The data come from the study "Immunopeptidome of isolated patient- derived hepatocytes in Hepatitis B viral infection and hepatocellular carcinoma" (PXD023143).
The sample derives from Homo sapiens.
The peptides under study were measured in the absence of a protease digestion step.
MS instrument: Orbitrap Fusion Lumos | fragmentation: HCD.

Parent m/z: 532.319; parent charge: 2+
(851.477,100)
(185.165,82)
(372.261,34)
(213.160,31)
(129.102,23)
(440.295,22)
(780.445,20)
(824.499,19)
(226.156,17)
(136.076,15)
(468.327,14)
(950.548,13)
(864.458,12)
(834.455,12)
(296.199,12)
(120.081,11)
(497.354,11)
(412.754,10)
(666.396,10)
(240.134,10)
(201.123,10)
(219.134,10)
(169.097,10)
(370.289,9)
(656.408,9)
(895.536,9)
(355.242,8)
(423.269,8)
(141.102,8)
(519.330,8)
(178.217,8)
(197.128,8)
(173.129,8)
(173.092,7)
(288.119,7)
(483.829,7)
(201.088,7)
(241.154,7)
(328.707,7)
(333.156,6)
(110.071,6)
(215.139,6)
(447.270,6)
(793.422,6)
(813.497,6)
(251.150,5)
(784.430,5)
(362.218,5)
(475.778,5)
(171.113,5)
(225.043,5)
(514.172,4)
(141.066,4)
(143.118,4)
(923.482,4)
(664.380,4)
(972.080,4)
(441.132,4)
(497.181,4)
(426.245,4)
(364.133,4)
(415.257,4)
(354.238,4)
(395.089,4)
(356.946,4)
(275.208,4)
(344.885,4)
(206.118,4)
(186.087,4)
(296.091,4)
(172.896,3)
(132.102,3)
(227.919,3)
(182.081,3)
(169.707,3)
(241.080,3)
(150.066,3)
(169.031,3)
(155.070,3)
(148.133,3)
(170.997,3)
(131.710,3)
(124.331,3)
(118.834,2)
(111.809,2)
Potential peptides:
- LVANFFPKK: 99%
Modified residues: none
Elemental formula: C53H82N12O11
Cleavages seen: 7 of 8
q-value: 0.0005
Fragment assignments:
  851.477 y7
  185.165 a2
  372.261 y3
  213.160 b2
  129.102 y1-H2O
  780.445 y6
  226.156 int PK
  950.548 y8
  834.455 y7-NH3
  120.081 immonium F
  666.396 y5
  519.330 y4
  333.156 int ANF
  475.778 y8^2
  171.113 int VA
  143.118 int VA-CO
  426.245 y7^2
  275.208 y2
  186.087 int AN